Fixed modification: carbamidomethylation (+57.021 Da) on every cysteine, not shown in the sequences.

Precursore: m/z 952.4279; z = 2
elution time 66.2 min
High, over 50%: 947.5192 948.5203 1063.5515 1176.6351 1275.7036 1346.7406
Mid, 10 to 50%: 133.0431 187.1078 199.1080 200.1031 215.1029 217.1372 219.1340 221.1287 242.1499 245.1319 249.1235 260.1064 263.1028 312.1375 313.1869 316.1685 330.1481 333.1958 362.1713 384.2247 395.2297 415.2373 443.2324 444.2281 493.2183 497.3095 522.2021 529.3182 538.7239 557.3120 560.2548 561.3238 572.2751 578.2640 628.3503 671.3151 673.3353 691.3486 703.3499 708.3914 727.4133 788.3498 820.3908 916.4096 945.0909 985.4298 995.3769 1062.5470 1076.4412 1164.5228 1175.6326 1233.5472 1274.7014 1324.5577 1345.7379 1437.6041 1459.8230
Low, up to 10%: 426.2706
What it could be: {"TFPTMIETDQCVFDVT": "90%"}
Matched intensity: 14% | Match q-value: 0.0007 | Observed mass: 1902.841 Da | Order taken from the database: T1-F2, P3-M5, T8-Q10, V12-D14, V15-T16
Assigned peaks: 221.1287 -> a2+, 691.3486 -> b6+, 673.3353 -> b6-H2O+, 219.1340 -> y2+, 249.1235 -> b2+, 1324.5577 -> b11+, 578.2640 -> b5+, 560.2548 -> b5-H2O+, 820.3908 -> b7+, 133.0431 -> immonium C(cam), 1164.5228 -> b10+
Likely interfering peptide: MLAQLAVLDPAAFSEVVK (2+), giving 245.1319 -> b2+, 316.1685 -> b3+, 444.2281 -> b4+, 557.3120 -> b5+, 561.3238 -> y5+, 628.3503 -> b6+, 708.3914 -> y6+, 727.4133 -> b7+, 947.5192 -> y9+, 1062.5470 -> y10+, 1175.6326 -> y11+, 1274.7014 -> y12+, 1345.7379 -> y13+

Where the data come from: Sampled organism(s): Synechocystis sp. PCC 6803 substr. GT-I. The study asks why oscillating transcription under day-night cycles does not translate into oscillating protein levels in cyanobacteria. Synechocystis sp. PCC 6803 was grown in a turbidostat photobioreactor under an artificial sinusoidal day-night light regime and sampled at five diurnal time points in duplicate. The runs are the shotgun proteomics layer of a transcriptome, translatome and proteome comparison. Experimental condition: strain: PCC 6803 substrain GT-I; material: cells; medium: BG-11; setting: turbidostat photobioreactor, artificial day-night light regime, 7% CO2. The peptides result from digestion with trypsin. Instrument = Q Exactive HF; fragmentation = HCD.